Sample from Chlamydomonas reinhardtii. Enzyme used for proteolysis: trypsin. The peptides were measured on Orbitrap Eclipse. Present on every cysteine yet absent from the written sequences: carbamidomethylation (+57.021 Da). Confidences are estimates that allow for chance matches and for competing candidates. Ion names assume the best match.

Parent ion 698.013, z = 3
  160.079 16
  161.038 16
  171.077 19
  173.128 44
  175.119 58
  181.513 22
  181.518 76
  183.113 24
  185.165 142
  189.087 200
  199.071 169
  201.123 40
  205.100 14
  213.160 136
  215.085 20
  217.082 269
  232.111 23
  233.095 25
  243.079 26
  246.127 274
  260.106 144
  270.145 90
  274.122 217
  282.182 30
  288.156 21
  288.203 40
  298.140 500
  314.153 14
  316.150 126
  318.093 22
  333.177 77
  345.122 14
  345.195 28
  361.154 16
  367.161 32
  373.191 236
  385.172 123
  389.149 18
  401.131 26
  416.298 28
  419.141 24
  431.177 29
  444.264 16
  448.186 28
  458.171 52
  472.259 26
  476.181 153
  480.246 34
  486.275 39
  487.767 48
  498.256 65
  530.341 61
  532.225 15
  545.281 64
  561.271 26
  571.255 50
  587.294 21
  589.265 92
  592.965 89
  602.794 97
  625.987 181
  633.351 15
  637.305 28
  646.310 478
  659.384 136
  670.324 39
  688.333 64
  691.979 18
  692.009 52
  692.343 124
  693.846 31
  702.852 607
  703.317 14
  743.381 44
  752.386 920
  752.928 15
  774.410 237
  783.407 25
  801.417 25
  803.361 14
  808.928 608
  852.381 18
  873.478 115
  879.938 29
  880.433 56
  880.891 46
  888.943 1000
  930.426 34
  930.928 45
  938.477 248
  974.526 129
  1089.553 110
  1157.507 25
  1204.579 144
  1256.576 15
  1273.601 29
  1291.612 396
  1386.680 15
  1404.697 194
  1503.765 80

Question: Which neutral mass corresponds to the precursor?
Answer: Mass (neutral) 2091.017 Da, computed as (m/z − 1.00728) × 3.

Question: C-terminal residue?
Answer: Arginine, written R.

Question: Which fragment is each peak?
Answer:
888.943  y15++
752.386  y13++
808.928  y14++
702.852  y12++
298.140  b3-H2O
646.310  y11++
1291.612  y11
246.127  internal-CI-CO
217.082  b2
938.477  y16++
774.410  y6
373.191  internal-VCI
274.122  internal-CI
189.087  a2
1404.697  y12
625.987  y16+++
199.071  b2-H2O
476.181  b4
260.106  internal-VC
1204.579  y10
185.165  internal-IV-CO
213.160  internal-IV
659.384  y5
974.526  y8
316.150  b3
692.343  prec-NH3+++
873.478  y7
1089.553  y9
602.794  y10++
589.265  b5
592.965  y15+++
1503.765  y13
545.281  y9++
688.333  b6
530.341  y4
175.119  y1
880.433  y15-NH3++
458.171  b4-H2O
692.009  prec-H2O+++
571.255  b5-H2O
487.767  y8++
173.128  internal-TV-CO
743.381  y13-H2O++
201.123  internal-TV
288.203  y2
486.275  internal-CIVL
670.324  b6-H2O
693.846  y12-H2O++
1273.601  y11-H2O
431.177  internal-LSDD
879.938  y15-H2O++
416.298  y3
637.305  y11-H2O++
448.186  a4
472.259  internal-VCIV
561.271  a5
783.407  b7-H2O
801.417  b7
183.113  internal-TV-H2O
419.141  internal-SDDT
232.111  internal-VC-CO
318.093  internal-SDD
288.156  a3
361.154  internal-TVC
1386.680  y12-H2O

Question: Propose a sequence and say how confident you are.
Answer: DTVCIVLSDDTVDENKIR
How sure: confident, 99%